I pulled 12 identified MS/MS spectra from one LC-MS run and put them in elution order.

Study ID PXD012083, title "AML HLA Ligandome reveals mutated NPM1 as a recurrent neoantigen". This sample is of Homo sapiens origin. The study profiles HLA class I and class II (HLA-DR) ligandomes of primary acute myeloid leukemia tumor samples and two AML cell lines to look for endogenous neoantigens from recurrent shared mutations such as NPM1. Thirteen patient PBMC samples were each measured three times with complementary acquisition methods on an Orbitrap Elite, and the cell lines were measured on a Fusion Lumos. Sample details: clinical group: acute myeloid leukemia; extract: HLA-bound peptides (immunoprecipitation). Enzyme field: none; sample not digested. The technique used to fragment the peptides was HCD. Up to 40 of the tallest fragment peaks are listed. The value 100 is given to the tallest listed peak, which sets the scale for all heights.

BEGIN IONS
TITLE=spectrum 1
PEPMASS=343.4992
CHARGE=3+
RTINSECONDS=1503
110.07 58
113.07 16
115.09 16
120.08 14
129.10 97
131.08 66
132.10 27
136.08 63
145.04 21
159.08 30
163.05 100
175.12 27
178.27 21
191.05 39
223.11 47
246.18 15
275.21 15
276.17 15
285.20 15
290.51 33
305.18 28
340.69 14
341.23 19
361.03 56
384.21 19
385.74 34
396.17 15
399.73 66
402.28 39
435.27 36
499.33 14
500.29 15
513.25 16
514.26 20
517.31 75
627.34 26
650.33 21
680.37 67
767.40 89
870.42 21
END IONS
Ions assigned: 246.18 is y_2 +KV, 402.28 is y_3 +R, 517.31 is y_4 +D, 680.37 is y_5 +Y, 340.69 is y_5++, 767.40 is y_6 +S, 384.21 is y_6++, 870.42 is y_7 +C, 159.08 is b_2 +AS, 500.29 is y_4-NH3, 131.08 is a_2, 136.08 is Imm-Y
Peptide call: ASCSYDRKV
Confidence: almost certain, 99%
Could also be: none
Molecular formula: C42H69N13O15S

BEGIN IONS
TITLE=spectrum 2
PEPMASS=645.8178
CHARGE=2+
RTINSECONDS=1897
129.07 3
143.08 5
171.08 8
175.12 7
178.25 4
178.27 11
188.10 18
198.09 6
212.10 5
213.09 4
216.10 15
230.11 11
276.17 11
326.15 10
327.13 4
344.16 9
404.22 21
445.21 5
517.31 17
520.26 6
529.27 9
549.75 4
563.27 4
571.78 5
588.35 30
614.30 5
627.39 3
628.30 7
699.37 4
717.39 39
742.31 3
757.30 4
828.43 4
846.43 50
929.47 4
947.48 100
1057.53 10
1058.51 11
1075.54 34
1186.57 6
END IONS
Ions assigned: 175.12 is y_1 +R, 276.17 is y_2 +T, 404.22 is y_3 +Q, 517.31 is y_4 +I, 588.35 is y_5 +A, 717.39 is y_6 +E, 846.43 is y_7 +E, 947.48 is y_8 +T, 1075.54 is y_9 +Q, 216.10 is b_2 +NT, 344.16 is b_3 +Q, 445.21 is b_4 +T, 699.37 is y_6-H2O, 929.47 is y_8-H2O, 1057.53 is y_9-H2O, 1058.51 is y_9-NH3, 529.27 is y_9-H2O++, 198.09 is b_2-H2O, 326.15 is b_3-H2O, 327.13 is b_3-NH3, 757.30 is b_7-NH3, 188.10 is a_2, 212.10 is int TQ-H2O, 230.11 is int TQ
Peptide call: NTQTEEAIQTR
Confidence: almost certain, 99%
Could also be: none
Molecular formula: C51H87N17O22

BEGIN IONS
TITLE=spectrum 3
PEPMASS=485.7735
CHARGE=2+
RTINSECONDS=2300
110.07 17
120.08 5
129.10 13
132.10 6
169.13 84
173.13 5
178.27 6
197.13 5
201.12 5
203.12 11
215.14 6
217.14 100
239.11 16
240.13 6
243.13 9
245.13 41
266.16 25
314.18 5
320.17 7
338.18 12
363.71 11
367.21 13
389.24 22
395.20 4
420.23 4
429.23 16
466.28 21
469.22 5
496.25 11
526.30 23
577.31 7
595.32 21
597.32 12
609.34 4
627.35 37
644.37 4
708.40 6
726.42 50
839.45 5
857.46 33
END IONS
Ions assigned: 132.10 is y_1 +L, 389.24 is y_3 +KE, 526.30 is y_4 +H, 627.35 is y_5 +T, 314.18 is y_5++, 726.42 is y_6 +V, 363.71 is y_6++, 857.46 is y_7 +M, 429.23 is y_7++, 245.13 is b_2 +LM, 839.45 is b_7, 420.23 is b_7++, 243.13 is y_2-H2O, 609.34 is y_5-H2O, 708.40 is y_6-H2O, 217.14 is a_2, 173.13 is int VT-CO, 201.12 is int VT, 239.11 is int TH, 266.16 is int HK, 320.17 is int VTH-H2O, 338.18 is int VTH, 367.21 is int THK, 395.20 is int HKE, 466.28 is int VTHK, 469.22 is int MVTH, 496.25 is int THKE, 110.07 is Imm-H
Peptide call: LMVTHKEL
Confidence: almost certain, 99%
Could also be: none
Molecular formula: C43H75N11O12S

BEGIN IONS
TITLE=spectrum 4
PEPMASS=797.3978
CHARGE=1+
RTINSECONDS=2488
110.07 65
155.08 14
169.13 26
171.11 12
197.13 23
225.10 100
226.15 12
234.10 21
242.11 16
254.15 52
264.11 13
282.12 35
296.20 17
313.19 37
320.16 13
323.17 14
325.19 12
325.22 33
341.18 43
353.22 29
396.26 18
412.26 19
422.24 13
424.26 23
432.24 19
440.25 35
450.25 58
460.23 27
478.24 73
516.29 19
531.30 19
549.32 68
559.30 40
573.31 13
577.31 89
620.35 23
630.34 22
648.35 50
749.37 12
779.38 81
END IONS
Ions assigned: 320.16 is y_3 +VAM, 516.29 is y_5 +PV, 573.31 is y_6 +G, 225.10 is b_2 +HS, 282.12 is b_3 +G, 478.24 is b_5 +PV, 577.31 is b_6 +V, 648.35 is b_7 +A, 460.23 is b_5-H2O, 559.30 is b_6-H2O, 630.34 is b_7-H2O, 450.25 is a_5, 549.32 is a_6, 620.35 is a_7, 779.38 is precursor-H2O, 155.08 is int GP, 169.13 is int PV-CO, 171.11 is int VA, 197.13 is int PV, 242.11 is int SGP, 254.15 is int GPV, 296.20 is int PVV, 341.18 is int SGPV, 353.22 is int GPVV, 110.07 is Imm-H
Peptide call: HSGPVVAM
Confidence: almost certain, 99%
Could also be: none
Molecular formula: C34H56N10O10S

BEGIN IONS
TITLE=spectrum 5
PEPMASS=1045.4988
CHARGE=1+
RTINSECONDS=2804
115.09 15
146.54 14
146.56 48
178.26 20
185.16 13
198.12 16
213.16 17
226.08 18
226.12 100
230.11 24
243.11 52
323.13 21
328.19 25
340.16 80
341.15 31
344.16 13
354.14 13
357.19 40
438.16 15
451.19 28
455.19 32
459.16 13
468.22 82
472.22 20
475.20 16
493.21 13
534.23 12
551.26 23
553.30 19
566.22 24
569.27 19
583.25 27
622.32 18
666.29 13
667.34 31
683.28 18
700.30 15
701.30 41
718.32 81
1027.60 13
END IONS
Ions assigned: 493.21 is y_4, 718.32 is y_6 +PQ, 213.16 is b_2 +IV, 328.19 is b_3 +D, 553.30 is b_5 +PQ, 667.34 is b_6 +N, 475.20 is y_4-H2O, 700.30 is y_6-H2O, 701.30 is y_6-NH3, 185.16 is a_2, 340.16 is int PQN, 341.15 is int DPQ, 344.16 is int NQT, 455.19 is int DPQN, 468.22 is int PQNQ, 472.22 is int QNQT, 569.27 is int PQNQT
Peptide call: IVDPQNQTM
Confidence: almost certain, 99%
Could also be: none
Molecular formula: C43H72N12O16S

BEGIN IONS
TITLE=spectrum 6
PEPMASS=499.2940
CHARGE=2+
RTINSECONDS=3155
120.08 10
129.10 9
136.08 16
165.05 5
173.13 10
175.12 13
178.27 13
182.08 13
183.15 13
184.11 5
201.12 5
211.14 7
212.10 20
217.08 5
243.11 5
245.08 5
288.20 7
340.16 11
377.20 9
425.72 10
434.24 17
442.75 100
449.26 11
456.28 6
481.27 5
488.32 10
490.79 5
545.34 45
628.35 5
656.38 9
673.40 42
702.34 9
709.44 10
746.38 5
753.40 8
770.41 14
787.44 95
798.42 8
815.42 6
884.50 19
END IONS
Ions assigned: 175.12 is y_1 +R, 288.20 is y_2 +L, 488.32 is y_4 +SL, 545.34 is y_5 +G, 673.40 is y_6 +Q, 787.44 is y_7 +N, 884.50 is y_8 +P, 442.75 is y_8++, 211.14 is b_2 +LP, 656.38 is y_6-NH3, 770.41 is y_7-NH3, 434.24 is y_8-NH3++, 183.15 is a_2, 173.13 is int SL-CO, 184.11 is int PN-CO, 201.12 is int SL, 212.10 is int PN, 243.11 is int NQ, 340.16 is int PNQ
Peptide call: LPNQGSLLR
Confidence: almost certain, 99%
Could also be: none
Molecular formula: C43H76N14O13

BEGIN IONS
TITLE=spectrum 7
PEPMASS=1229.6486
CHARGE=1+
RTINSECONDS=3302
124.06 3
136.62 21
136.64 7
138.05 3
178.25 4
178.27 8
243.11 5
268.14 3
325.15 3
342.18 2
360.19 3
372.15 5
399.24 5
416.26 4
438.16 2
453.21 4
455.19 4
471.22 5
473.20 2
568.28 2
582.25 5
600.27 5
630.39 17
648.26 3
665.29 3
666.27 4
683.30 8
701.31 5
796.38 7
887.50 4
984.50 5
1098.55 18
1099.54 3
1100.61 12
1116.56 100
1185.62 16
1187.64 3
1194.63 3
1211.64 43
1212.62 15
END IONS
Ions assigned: 416.26 is y_3 +QRL, 630.39 is y_5 +TI, 887.50 is y_7 +QE, 1100.61 is y_9 +VN, 471.22 is b_4, 600.27 is b_5 +E, 701.31 is b_6 +T, 1098.55 is b_9 +IQR, 984.50 is y_8-NH3, 582.25 is b_5-H2O, 683.30 is b_6-H2O, 796.38 is b_7-H2O, 1211.64 is precursor-H2O, 1212.62 is precursor-NH3, 243.11 is int NQ, 342.18 is int VNQ, 372.15 is int NQE, 473.20 is int NQET
Peptide call: EVNQETIQRL
Confidence: almost certain, 99%
Could also be: none
Molecular formula: C51H88N16O19

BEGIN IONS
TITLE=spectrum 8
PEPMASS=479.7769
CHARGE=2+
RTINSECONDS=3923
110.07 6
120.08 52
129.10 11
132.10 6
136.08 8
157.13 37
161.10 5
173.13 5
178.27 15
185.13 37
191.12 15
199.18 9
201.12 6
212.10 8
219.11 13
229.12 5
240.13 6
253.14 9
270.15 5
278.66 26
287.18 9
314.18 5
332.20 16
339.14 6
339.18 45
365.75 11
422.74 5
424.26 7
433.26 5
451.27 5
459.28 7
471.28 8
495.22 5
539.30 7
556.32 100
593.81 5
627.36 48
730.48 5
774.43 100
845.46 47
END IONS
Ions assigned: 556.32 is y_5, 278.66 is y_5++, 627.36 is y_6 +A, 314.18 is y_6++, 774.43 is y_7 +F, 845.46 is y_8 +A, 185.13 is b_2 +IA, 332.20 is b_3 +F, 539.30 is y_5-NH3, 270.15 is y_5-NH3++, 157.13 is a_2, 191.12 is int AF-CO, 212.10 is int PN, 219.11 is int AF, 120.08 is Imm-F
Peptide call: IAFAPNLGR
Confidence: almost certain, 99%
Could also be: none
Molecular formula: C44H71N13O11

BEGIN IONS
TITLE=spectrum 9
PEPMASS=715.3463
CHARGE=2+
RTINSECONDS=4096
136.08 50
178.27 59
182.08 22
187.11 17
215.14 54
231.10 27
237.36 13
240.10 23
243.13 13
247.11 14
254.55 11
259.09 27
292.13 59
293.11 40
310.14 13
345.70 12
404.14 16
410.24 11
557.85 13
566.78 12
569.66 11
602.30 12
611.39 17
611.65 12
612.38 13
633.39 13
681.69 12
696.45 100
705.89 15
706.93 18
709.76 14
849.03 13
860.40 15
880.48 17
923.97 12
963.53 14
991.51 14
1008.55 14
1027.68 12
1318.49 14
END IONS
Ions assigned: 182.08 is y_1 +Y, 310.14 is y_2 +Q, 880.48 is y_7, 1008.55 is y_8 +Q, 259.09 is b_2 +EE, 991.51 is b_8, 292.13 is y_2-H2O, 293.11 is y_2-NH3, 404.14 is b_3-H2O, 860.40 is b_7-H2O, 231.10 is a_2, 136.08 is Imm-Y
Peptide call: EEYQKSLLEQY
Confidence: almost certain, 99%
Could also be: none
Molecular formula: C64H96N14O23

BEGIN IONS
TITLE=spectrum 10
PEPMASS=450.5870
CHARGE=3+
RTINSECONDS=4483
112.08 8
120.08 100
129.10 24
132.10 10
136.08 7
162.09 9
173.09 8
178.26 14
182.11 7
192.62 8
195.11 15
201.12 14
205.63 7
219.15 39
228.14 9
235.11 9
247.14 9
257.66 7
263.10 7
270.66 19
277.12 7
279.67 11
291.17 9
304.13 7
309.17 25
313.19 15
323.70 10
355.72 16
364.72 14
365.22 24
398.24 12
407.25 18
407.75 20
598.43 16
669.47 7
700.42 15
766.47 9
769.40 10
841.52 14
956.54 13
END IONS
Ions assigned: 598.43 is y_5, 669.47 is y_6 +A, 841.52 is y_8 +GD, 956.54 is y_9 +D, 247.14 is b_2 +FV, 129.10 is y_1-H2O, 219.15 is a_2, 120.08 is Imm-F
Peptide call: FVFDGDAPLLKK
Confidence: highly likely, 90%
Could also be: none
Molecular formula: C65H100N14O17

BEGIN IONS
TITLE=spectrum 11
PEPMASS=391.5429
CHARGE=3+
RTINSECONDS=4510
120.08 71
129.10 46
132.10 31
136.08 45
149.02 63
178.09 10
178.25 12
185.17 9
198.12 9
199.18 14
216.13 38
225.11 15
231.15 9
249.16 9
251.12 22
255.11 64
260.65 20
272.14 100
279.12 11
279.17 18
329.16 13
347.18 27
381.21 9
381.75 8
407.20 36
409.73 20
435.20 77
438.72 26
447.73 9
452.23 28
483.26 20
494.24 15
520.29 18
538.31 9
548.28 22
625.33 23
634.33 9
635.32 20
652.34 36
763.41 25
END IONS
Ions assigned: 132.10 is y_1 +L, 279.17 is y_2 +F, 538.31 is y_4 +KM, 625.33 is y_5 +S, 272.14 is b_2 +DR, 435.20 is b_3 +Y, 548.28 is b_4 +I, 635.32 is b_5 +S, 763.41 is b_6 +K, 447.73 is b_7++ +M, 520.29 is y_8-H2O++, 255.11 is b_2-NH3, 438.72 is b_7-H2O++, 407.20 is a_3, 198.12 is int SK-H2O, 216.13 is int SK, 251.12 is int MF-CO, 279.12 is int MF, 329.16 is int SKM-H2O, 347.18 is int SKM, 494.24 is int SKMF, 120.08 is Imm-F, 136.08 is Imm-Y
Peptide call: DRYISKMFL
Confidence: almost certain, 99%
Could also be: none
Molecular formula: C54H85N13O14S

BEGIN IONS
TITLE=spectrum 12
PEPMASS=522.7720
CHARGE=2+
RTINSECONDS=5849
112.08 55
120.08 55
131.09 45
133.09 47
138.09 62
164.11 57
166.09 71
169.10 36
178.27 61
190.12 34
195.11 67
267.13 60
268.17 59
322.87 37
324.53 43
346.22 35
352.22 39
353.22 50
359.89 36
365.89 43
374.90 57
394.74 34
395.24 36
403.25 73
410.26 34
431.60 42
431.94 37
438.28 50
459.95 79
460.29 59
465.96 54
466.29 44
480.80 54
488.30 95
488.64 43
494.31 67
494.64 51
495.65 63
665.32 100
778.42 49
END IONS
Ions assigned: 166.09 is y_1 +F, 267.13 is y_2 +T, 665.32 is b_6, 778.42 is b_7 +L, 120.08 is Imm-F
Peptide call: HEDLLGLTF
Confidence: highly likely, 90%
Could also be: none
Molecular formula: C48H73N11O15